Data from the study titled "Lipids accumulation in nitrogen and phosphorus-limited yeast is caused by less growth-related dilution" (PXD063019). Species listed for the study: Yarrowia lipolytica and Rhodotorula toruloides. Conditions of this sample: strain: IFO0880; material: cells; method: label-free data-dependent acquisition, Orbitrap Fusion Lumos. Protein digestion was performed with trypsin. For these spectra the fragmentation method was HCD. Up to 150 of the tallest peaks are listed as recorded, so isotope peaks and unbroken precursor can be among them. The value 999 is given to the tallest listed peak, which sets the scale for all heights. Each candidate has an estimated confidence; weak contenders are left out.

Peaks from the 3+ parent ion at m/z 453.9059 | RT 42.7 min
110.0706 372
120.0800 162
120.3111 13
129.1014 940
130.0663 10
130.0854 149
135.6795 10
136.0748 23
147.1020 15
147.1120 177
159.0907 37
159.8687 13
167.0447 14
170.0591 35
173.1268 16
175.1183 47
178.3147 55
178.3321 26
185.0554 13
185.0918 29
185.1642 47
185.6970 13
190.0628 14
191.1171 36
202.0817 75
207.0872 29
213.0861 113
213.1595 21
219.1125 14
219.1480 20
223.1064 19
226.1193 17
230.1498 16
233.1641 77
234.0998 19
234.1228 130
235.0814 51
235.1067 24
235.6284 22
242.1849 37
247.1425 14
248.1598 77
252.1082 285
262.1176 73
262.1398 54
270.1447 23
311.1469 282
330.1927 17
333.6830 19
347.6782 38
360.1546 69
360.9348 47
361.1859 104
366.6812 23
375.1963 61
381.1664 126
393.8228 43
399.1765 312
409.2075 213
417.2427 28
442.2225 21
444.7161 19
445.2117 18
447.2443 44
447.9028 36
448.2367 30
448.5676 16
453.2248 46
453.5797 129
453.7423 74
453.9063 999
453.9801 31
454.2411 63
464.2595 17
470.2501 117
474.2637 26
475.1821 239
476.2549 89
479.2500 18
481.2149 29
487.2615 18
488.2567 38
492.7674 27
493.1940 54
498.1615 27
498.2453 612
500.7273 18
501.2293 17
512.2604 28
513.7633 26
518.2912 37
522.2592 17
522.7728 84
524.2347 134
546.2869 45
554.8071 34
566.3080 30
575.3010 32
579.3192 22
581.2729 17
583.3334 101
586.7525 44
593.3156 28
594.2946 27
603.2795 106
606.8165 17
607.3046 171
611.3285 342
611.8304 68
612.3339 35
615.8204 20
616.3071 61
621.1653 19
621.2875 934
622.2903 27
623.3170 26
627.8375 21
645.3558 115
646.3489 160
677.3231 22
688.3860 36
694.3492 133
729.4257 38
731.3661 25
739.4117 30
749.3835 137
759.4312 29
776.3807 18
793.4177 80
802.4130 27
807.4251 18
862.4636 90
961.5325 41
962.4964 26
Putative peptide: HNFVIKPDFDK, 99%
Modifications: none; Theoretical neutral mass: 1358.6983 Da; Precursor mass error: -1.8 ppm; Explained intensity: 74%; From protein: DNA mismatch repair protein MSH2 (FGENESH: predicted gene_10.56, A0A0K3CK95); Neutral mass: 1358.696 Da
Labelled peaks: imm. H 110.0706 | imm. F 120.0800 | y1-H2O 129.1014 | y1-NH3 130.0854 | y1 147.1120 | internal PD-CO 185.0918 | internal VI-CO 185.1642 | internal PD 213.0861 | internal VI 213.1595 | internal FV-CO 219.1480 | b2-H2O 234.0998 | internal NF-CO 234.1228 | b2-NH3 235.0814 | internal IK 242.1849 | internal FV 247.1425 | b2 252.1082 | internal NF 262.1176 | y2 262.1398 | y5++ 311.1469 | internal PDF 360.1546 | internal NFV 361.1859 | y6-NH3++ 366.6812 | y6++ 375.1963 | b3-H2O 381.1664 | b3 399.1765 | y3 409.2075 | p-H2O+++ 447.9028 | p-H2O+++ isotope 448.2367 | p-H2O+++ 2nd isotope 448.5676 | p+++ 453.9063 | p+++ isotope 454.2411 | a4 470.2501 | internal PDFD 475.1821 | b8++ 476.2549 | b4-NH3 481.2149 | b4 498.2453 | y4 524.2347 | y9-NH3++ 546.2869 | y9++ 554.8071 | a5 583.3334 | b5-H2O 593.3156 | y5-H2O 603.2795 | b10++ 607.3046 | b5 611.3285 | b5 isotope 612.3339 | y5 621.2875 | y5 isotope 622.2903 | y6-H2O 731.3661 | y6 749.3835 | y7 862.4636 | y8 961.5325